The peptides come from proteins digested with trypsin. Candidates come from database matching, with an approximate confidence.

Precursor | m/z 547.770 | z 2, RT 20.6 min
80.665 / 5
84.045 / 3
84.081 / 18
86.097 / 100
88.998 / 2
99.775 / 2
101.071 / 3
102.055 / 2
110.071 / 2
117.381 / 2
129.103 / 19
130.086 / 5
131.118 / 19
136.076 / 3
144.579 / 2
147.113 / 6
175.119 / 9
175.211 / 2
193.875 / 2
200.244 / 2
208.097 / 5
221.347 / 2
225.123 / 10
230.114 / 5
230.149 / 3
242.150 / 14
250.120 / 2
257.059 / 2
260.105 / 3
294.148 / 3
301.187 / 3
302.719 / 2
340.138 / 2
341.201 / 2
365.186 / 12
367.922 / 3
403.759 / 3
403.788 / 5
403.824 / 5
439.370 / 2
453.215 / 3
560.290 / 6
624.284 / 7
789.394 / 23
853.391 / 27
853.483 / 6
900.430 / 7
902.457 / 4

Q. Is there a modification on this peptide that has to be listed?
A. Yes, the peptide carries oxidation on M8.

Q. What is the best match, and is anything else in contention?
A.
- IQTQMQAM[Oxidation]K 99%

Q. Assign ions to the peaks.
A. 84.045 (Imm-Q-NH3) | 84.081 (Imm-K-NH3) | 86.097 (Imm-L/I) | 101.071 (Imm-Q) | 129.103 (y1-H2O) | 130.086 (y1-NH3) | 147.113 (y1) | 225.123 (b2-NH3) | 230.114 (internal-QT) | 230.149 (y2-CH4SO) | 242.150 (b2) | 260.105 (internal-QM) | 294.148 (y2) | 301.187 (y3-CH4SO) | 365.186 (y3) | 560.290 (y5-CH4SO) | 624.284 (y5) | 789.394 (y7-CH4SO) | 853.391 (y7)